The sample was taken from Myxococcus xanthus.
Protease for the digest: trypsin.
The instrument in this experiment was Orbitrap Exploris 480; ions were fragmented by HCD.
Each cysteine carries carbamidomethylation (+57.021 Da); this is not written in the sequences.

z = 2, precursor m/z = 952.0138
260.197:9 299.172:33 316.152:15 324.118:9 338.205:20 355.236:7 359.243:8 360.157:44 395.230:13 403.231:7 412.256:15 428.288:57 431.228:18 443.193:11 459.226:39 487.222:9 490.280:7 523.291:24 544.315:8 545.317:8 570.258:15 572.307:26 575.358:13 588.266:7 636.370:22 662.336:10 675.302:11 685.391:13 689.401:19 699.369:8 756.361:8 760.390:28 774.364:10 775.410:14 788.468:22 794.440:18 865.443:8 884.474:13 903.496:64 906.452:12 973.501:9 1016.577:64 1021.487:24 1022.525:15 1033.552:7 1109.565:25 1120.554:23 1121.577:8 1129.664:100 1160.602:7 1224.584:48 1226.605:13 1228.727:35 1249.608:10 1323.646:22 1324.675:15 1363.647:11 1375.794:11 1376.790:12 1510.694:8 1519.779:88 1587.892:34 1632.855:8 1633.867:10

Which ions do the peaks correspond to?
260.20 -> y2; 316.15 -> b3; 360.16 -> int. PDF; 428.29 -> y4; 459.23 -> int. PDFV; 572.31 -> int. PDFVL; 575.36 -> y5; 675.30 -> b6; 685.39 -> int. PDFVLI; 689.40 -> y6; 756.36 -> b7-H2O; 774.36 -> b7; 788.47 -> y7; 794.44 -> y14(2+); 903.50 -> y8; 1016.58 -> y9; 1129.66 -> y10; 1228.73 -> y11; 1375.79 -> y12; 1376.79 -> y12 M+1; 1587.89 -> y14

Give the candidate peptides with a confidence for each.
1. SVEPDFVLIDVNFPALK - 99%
Likely also present: LIQAQSTAAMLTTFNEVDM(ox)GEVMALR [z=3] - 355.24 -> b3; 359.24 -> y3; 490.28 -> y4; 775.41 -> y7